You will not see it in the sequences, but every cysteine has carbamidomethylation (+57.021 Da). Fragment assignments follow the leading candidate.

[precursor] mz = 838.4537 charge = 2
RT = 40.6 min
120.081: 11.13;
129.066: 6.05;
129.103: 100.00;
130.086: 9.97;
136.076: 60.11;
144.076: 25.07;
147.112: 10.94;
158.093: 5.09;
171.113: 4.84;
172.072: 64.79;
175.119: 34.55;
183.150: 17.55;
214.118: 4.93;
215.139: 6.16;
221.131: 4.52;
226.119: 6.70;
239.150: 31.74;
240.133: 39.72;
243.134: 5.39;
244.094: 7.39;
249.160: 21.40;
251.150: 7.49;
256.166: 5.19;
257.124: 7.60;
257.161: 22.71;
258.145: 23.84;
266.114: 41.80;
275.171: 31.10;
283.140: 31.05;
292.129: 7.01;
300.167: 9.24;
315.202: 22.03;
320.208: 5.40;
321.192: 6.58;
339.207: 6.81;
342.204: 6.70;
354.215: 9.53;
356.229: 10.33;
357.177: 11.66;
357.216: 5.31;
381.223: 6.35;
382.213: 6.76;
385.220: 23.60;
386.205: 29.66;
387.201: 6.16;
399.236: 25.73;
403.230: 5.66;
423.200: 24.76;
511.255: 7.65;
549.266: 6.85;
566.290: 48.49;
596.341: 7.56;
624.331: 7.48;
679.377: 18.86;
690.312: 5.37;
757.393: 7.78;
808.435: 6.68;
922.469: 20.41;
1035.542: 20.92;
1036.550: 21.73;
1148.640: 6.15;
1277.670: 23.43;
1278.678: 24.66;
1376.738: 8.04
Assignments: y1+ +K (147.112), y2+ +Q (275.171), y3+ +Q (403.230), y4+ +Y (566.290), y5+ +L (679.377), y7+ +NE (922.469), y8+ +L (1035.542), y9+ +I (1148.640), y10+ +E (1277.670), y11+ +V (1376.738), b1+ +[Carbamyl]-Q (172.072), b2+ +K (300.167), b3+ +V (399.236), y1-H2O+ (129.103), y1-NH3+ (130.086), y2-H2O+ (257.161), y2-NH3+ (258.145), y3-H2O+ (385.220), y3-NH3+ (386.205), y4-NH3+ (549.266), b2-NH3+ (283.140), b3-H2O+ (381.223), b3-NH3+ (382.213), b4-NH3+ (511.255), b5-NH3+ (624.331), a1+ (144.076), internal EI-CO (215.139), internal EI (243.134), internal NE (244.094), internal QQ (257.124), internal YQ (292.129), internal VEI (342.204), internal LNE (357.177), internal KVE (357.216), Y immonium (136.076), y8+ iso1 (1036.550), y10+ iso1 (1278.678)
Putative peptide: [Carbamyl]-QKVEILNELYQQK
Est. probability: 99%
Modified residues: carbamylation on the N-terminus | Chemical formula: C74H122N20O24 | Monoisotopic mass: 1674.8941 Da | Intensity explained: 68% | Cleavages seen: 11 of 12 | Species: Homo sapiens | Neutral mass: 1674.893 Da

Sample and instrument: The origin of the sample is Homo sapiens. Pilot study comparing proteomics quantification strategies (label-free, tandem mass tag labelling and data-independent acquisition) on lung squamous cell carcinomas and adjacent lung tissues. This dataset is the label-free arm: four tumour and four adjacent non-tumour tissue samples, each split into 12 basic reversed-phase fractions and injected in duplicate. For digestion, trypsin was used. The technique used to fragment the peptides was HCD.